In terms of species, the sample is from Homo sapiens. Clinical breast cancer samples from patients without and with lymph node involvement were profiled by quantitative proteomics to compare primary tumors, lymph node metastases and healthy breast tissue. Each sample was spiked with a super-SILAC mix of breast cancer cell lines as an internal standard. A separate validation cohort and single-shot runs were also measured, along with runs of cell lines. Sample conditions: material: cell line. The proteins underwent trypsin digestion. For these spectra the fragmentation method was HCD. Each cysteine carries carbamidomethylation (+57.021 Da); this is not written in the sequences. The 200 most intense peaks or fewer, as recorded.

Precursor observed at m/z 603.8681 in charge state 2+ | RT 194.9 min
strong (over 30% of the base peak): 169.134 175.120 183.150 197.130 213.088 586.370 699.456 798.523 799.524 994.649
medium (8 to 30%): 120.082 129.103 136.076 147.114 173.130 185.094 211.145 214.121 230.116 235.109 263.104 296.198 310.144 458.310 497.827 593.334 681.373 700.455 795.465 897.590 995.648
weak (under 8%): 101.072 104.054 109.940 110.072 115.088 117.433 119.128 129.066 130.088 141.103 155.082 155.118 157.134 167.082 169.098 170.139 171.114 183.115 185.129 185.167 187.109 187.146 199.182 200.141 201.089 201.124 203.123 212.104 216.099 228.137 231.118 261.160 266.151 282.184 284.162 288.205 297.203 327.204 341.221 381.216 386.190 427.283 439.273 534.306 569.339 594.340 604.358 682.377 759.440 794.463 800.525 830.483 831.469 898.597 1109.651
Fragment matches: 175.120 [y1], 288.205 [y2], 458.310 [y4], 586.370 [y5], 699.456 [y6], 798.523 [y7], 897.590 [y8], 994.649 [y9], 497.827 [y9^2+], 213.088 [b2], 310.144 [b3], 569.339 [y5-NH3], 185.094 [a2], 169.134 [int. PV-CO], 171.114 [int. GI], 197.130 [int. PV], 296.198 [int. PVV], 341.221 [int. VLQ], 101.072 [immonium Q], 170.139 [int. PV-CO isotope], 297.203 [int. PVV isotope], 700.455 [y6 isotope], 799.524 [y7 isotope], 800.525 [y7 2nd isotope], 898.597 [y8 isotope], 995.648 [y9 isotope]
Sequence: PDPVVLQGIIR [0.99]
PTMs: none
Elemental formula: C55H95N15O15
Calculated mass: 1205.7132 Da
Explained intensity: 57%
Neutral mass: 1205.722 Da
Order not shown by the fragments: P1-D2, G8-I9